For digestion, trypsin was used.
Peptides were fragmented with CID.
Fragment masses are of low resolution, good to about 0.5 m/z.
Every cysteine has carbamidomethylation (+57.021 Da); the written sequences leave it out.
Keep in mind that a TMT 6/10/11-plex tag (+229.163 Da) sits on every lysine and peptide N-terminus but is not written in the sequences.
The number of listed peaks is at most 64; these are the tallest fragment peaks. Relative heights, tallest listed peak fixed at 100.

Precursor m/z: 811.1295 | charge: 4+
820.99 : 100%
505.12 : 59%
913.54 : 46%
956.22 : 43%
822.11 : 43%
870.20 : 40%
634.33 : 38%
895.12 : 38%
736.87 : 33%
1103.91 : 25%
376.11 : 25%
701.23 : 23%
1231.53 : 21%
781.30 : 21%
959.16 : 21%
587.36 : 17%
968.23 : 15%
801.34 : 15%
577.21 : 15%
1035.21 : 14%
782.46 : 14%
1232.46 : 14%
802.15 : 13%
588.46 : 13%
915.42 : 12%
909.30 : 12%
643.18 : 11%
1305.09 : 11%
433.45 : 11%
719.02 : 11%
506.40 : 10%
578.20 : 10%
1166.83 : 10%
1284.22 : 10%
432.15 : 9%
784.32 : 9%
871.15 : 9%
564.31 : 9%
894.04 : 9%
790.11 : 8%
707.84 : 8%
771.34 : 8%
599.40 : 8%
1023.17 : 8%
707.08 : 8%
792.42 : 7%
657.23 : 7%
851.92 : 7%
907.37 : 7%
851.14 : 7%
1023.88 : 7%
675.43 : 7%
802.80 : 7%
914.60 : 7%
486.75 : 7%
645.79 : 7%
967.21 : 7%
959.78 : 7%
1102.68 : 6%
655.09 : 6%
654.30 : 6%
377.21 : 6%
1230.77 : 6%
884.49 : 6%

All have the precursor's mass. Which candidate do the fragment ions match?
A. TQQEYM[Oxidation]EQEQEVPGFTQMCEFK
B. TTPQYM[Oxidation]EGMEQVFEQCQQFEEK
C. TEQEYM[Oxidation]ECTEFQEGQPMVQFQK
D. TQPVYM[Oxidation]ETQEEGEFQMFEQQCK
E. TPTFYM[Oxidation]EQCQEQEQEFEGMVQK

B, which is TTPQYM[Oxidation]EGMEQVFEQCQQFEEK.

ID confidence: fairly confident, 90%
Alternative assignments: TTPQYMEGM[Oxidation]EQVFEQCQQFEEK (doubtful, 5%)
Fragment matches (best match): y1 at 376.11; y1 13C at 377.21; b2 at 432.15; y2 at 505.12; y7++ at 599.40; y3 at 634.33; b4 at 657.23; b11++ at 771.34; y4 at 781.30; y4 13C at 782.46; y10++ at 801.34; b12++ at 820.99; y11++ at 851.14; y5 at 909.30; y12++ at 915.42; b14++ at 959.16; b6 at 967.21; b15++ at 1023.17; b17++ at 1166.83; b18++ at 1231.53